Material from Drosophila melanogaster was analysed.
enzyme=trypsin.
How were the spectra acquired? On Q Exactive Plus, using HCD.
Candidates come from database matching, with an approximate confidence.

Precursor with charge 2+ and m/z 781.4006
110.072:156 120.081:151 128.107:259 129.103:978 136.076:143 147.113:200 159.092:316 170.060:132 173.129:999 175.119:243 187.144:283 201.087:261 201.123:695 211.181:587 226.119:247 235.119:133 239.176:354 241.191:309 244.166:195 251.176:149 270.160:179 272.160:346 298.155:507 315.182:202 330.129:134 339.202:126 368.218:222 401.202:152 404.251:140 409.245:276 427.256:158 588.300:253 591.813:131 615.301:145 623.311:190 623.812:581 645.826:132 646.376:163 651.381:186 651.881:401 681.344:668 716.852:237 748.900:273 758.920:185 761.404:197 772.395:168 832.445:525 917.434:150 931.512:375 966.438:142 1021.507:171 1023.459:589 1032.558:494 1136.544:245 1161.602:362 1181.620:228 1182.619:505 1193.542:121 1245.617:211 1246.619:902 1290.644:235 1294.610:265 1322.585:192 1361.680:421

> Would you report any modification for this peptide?
No, none to report.

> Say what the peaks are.
147.113 y1 +K
404.251 y3 +KE
646.376 y5 +LE
761.404 y6 +D
832.445 y7 +A
931.512 y8 +V
1032.558 y9 +T
1161.602 y10 +E
1290.644 y11 +E
645.826 y11^2
1361.680 y12 +A
681.344 y12^2
201.123 b2 +SI
272.160 b3 +A
401.202 b4 +E
129.103 y1-18
173.129 a2
244.166 a3
772.395 prec-18^2
330.129 internal AEE

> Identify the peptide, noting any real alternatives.
SIAEETVADLEKEK - 0.99

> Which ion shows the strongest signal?
Peak at m/z 173.129, assigned a2: the first 2 residues (SI), charge 1+, minus CO.

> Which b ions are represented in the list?
b2, b3 and b4.